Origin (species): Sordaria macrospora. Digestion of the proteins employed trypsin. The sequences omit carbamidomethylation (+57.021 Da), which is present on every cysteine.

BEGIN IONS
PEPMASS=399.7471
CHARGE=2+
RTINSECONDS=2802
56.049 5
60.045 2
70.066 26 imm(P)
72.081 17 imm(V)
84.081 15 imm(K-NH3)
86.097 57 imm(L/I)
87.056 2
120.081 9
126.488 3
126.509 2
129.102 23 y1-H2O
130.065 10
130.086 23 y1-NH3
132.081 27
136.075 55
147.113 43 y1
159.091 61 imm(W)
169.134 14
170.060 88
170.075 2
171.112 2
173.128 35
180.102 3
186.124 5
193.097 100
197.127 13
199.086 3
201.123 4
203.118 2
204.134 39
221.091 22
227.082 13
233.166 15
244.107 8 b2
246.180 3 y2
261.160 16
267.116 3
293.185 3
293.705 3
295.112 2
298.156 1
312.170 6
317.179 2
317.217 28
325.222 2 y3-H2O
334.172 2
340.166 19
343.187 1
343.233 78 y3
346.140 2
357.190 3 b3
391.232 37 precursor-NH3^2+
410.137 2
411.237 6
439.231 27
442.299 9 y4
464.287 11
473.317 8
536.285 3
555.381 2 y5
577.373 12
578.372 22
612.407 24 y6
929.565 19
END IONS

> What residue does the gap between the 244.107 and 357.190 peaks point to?
Delta = 113.083; match: leucine or isoleucine (L/I) (residue mass 113.084).

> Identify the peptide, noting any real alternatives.
WGLVPVK (confidence 0.99)

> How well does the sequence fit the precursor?
Using the theoretical m/z of 399.7473, one obtains an error of -0.4 ppm.